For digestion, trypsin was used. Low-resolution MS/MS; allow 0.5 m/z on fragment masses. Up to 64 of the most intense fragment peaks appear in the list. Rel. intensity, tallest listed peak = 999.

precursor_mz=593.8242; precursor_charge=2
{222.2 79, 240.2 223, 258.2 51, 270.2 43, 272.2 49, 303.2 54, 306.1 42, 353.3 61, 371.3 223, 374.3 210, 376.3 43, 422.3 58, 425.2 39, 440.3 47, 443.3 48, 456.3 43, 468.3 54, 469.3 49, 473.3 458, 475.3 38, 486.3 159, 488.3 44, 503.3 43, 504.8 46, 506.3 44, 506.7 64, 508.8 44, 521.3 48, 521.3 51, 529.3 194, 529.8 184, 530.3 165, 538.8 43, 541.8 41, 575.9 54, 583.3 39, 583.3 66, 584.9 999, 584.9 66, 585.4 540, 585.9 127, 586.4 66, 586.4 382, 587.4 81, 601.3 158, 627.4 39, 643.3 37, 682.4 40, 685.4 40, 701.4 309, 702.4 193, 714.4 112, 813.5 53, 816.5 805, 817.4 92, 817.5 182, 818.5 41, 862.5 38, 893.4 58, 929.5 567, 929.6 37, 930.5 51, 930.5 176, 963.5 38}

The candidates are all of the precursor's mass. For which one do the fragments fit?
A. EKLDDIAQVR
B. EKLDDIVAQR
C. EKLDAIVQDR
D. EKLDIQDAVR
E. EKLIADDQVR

B, i.e. EKLDDIVAQR.

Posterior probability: 99%
Annotated peaks: 584.9 prec-18^2; 816.5 y7; 929.5 y8; 473.3 y4; 586.4 y5; 701.4 y6; 371.3 b3; 240.2 b2-18; 374.3 y3; 529.3 y9^2; 486.3 b4; 601.3 b5; 714.4 b6; 817.4 y7+i; 587.4 y5+i; 583.3 b5-18; 353.3 b3-18; 468.3 b4-18; 303.2 y2; 813.5 b7; 258.2 b2